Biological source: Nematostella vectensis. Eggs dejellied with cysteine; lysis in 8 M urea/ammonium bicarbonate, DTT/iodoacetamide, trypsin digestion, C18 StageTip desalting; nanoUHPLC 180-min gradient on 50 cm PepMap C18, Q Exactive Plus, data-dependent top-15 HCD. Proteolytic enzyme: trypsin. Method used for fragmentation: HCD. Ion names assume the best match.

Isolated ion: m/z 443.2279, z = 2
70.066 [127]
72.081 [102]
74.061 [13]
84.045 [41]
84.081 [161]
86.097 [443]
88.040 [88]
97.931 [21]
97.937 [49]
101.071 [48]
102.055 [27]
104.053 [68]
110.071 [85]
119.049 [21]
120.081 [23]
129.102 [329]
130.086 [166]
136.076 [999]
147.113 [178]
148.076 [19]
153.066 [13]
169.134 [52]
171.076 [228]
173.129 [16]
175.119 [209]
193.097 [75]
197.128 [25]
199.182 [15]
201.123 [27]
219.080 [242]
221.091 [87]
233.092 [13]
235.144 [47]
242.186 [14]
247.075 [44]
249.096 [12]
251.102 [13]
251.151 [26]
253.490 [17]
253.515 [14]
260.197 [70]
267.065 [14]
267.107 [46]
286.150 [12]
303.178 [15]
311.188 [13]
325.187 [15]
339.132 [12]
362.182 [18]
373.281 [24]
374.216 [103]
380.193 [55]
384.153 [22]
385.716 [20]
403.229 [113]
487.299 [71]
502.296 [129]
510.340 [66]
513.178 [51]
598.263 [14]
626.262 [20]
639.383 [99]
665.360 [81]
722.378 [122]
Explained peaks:
147.113: y1 +K
260.197: y2 +L
373.281: y3 +L
510.340: y4 +H
639.383: y5 +E
385.716: y6²⁺ +M
247.075: b2 +DM
513.178: b4 +EH
626.262: b5 +L
129.102: y1-H2O
130.086: y1-NH3
242.186: y2-H2O
311.188: y5-H2O²⁺
88.040: a1
219.080: a2
598.263: a5
362.182: internal EHL-H2O
380.193: internal EHL
84.045: E-H2O immonium
84.081: K-NH3 immonium
86.097: L/I immonium
102.055: E immonium
104.053: M immonium
110.071: H immonium
Ranking:
1. DMEHLLK (0.99)
Molecular formula: C38H64N10O12S; Calculated monoisotopic mass: 884.4426 Da; Error: -1.5 ppm; Cleavages seen: 6 of 6; Precursor neutral mass: 884.441 Da